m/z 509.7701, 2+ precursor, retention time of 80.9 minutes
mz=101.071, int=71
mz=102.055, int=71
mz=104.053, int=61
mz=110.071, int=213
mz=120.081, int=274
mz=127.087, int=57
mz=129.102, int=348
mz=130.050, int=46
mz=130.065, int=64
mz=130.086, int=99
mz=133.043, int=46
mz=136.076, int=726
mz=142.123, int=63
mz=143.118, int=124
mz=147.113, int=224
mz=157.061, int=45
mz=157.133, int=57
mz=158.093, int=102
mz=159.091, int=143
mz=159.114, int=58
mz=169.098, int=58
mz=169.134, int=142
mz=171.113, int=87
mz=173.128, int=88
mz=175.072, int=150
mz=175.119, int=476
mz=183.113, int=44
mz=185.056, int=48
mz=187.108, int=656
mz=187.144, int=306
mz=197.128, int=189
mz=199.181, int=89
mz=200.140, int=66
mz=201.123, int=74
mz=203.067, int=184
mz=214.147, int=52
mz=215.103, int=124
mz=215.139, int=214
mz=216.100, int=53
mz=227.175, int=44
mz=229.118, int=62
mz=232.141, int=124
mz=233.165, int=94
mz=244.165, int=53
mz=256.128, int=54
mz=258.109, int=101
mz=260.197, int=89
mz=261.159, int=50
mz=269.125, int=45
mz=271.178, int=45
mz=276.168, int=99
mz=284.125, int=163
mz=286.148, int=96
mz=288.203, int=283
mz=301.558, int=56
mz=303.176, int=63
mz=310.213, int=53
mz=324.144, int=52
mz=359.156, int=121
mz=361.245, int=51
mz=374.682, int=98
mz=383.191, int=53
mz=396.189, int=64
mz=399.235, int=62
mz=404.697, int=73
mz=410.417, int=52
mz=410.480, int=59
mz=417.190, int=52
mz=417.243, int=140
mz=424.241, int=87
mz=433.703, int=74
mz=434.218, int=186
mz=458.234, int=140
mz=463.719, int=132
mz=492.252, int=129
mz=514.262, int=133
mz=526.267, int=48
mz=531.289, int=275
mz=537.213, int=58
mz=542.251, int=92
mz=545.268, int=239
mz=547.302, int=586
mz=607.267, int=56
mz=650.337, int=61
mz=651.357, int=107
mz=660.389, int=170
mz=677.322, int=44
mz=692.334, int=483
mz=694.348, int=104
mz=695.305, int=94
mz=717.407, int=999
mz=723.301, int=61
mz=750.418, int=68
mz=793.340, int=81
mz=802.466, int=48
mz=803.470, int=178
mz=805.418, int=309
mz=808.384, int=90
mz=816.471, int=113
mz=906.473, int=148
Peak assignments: {"717.407": "y6", "547.302": "y4", "175.119": "y1", "434.218": "y3", "203.067": "b2", "660.389": "y5", "284.125": "b3-H2O", "175.072": "a2", "359.156": "b4", "816.471": "y7", "158.093": "y1-NH3", "286.148": "y2-NH3", "101.071": "Q immonium", "303.176": "y2", "104.053": "M immonium", "417.190": "y3-NH3", "185.056": "b2-H2O"}
Proposed peptides:
* DSVGILMQR (prob. 0.99)
Mods: none
Formula: C42H75N13O14S
Error: -2.0 ppm
Bond coverage: 7 of 8

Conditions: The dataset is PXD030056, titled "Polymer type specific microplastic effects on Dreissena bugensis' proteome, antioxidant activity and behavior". The sample was obtained from Dreissena rostriformis bugensis. Digestion was done with trypsin. Run on Q Exactive HF-X.